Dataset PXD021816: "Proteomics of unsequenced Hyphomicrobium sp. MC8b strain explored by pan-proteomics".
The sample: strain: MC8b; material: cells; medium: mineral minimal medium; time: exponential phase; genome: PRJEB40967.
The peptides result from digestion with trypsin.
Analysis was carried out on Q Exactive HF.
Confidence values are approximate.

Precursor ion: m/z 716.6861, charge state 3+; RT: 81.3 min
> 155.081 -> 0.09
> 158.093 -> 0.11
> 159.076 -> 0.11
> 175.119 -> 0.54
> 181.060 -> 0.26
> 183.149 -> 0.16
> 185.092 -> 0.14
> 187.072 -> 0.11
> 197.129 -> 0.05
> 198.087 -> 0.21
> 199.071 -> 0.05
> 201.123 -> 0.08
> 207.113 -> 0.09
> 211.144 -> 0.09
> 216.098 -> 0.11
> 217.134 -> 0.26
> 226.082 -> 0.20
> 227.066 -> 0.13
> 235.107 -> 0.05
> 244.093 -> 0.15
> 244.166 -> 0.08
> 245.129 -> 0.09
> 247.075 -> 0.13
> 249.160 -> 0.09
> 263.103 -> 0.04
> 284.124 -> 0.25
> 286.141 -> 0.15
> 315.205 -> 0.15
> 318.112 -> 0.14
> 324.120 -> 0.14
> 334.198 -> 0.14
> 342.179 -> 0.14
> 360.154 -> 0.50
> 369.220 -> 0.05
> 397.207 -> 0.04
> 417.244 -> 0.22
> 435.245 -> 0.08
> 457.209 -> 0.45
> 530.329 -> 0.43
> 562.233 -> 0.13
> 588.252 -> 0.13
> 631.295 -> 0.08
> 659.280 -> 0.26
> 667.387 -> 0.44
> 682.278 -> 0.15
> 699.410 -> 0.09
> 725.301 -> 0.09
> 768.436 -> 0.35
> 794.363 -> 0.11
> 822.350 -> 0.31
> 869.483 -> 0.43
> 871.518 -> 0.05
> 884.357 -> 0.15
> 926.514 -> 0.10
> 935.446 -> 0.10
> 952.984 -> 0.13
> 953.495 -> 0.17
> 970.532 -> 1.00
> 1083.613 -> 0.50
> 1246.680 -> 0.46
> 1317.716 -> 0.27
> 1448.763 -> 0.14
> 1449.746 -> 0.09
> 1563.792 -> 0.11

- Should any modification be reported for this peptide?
  No, none.

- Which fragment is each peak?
  175.12 = y1 +R | 417.24 = y3 +LE | 530.33 = y4 +L | 667.39 = y5 +H | 334.20 = y5^2+ | 768.44 = y6 +T | 869.48 = y7 +T | 435.25 = y7^2+ | 970.53 = y8 +T | 1083.61 = y9 +I | 1246.68 = y10 +Y | 1317.72 = y11 +A | 1448.76 = y12 +M | 1563.79 = y13 +D | 952.98 = y16^2+ +PPF | 244.09 = b2 +QD | 158.09 = y1-NH3 | 953.50 = y8-NH3 | 226.08 = b2-H2O | 227.07 = b2-NH3 | 324.12 = b3-NH3 | 682.28 = b6-H2O | 884.36 = b8-H2O | 216.10 = a2 | 207.11 = int(AY-CO) | 217.13 = int(PF-CO) | 235.11 = int(AY) | 245.13 = int(PF) | 247.08 = int(DM) | 263.10 = int(FD) | 318.11 = int(DMA) | 342.18 = int(PPF) | 360.15 = int(PFD) | 457.21 = int(DPPF) | 562.23 = int(PFDMA) | 588.25 = int(PPFDM) | 725.30 = int(PFDMAY)

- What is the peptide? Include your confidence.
  QDPPFDMAYITTTHLLER
Reliability: 0.99

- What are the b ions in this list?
  b2.

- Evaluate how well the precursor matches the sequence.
  The computed m/z is 716.6859; the error is therefore +0.3 ppm.

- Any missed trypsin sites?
  None present.